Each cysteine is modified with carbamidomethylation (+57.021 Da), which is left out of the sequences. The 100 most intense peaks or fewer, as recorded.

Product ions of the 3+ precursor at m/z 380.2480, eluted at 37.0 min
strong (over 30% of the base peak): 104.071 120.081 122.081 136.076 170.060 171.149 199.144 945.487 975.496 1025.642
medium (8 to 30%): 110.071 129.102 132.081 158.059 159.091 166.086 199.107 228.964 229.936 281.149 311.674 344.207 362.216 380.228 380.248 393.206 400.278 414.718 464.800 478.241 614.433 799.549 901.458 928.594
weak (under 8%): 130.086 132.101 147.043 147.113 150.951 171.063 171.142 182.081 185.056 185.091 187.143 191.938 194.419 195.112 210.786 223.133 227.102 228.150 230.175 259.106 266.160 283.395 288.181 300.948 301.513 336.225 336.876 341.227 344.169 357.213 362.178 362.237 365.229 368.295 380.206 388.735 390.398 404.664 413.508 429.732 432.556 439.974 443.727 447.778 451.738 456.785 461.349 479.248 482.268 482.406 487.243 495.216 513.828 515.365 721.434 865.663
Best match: LPEGKVRVKL
Assignment confidence: 99%
Modifications: none
Calculated monoisotopic mass: 1137.7234 Da
Precursor mass error: -1.1 ppm
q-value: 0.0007
Protein match: Unconventional myosin-XVIIIa (MYO18A, Q92614)
Measured neutral mass: 1137.722 Da
Explained peaks: 132.10 y1, 380.25 p+++, 400.28 y7++, 464.80 y8++, 515.37 y4, 614.43 y5, 799.55 y7, 928.59 y8, 1025.64 y9

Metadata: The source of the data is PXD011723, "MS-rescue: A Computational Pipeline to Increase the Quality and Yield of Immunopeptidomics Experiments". Source species: Homo sapiens. Immunopeptidomics of the Jurkat T-cell leukemia line, in which HLA class I peptides were isolated after cell lysis with different detergents at concentrations above or below their critical micelle concentration. The data serve to test a computational pipeline that refines peptide-spectrum assignment using the HLA allele binding specificities of the cell line. Detergent lysis, W6/32 anti-HLA class I immunoprecipitation, acid elution, reversed-phase prefractionation pooled into two fractions (odd/even), nano-UPLC-MS/MS on Orbitrap Fusion Lumos, unspecific cleavage, label-free. No protease step here; the peptides were measured undigested. The data come from Orbitrap Fusion Lumos.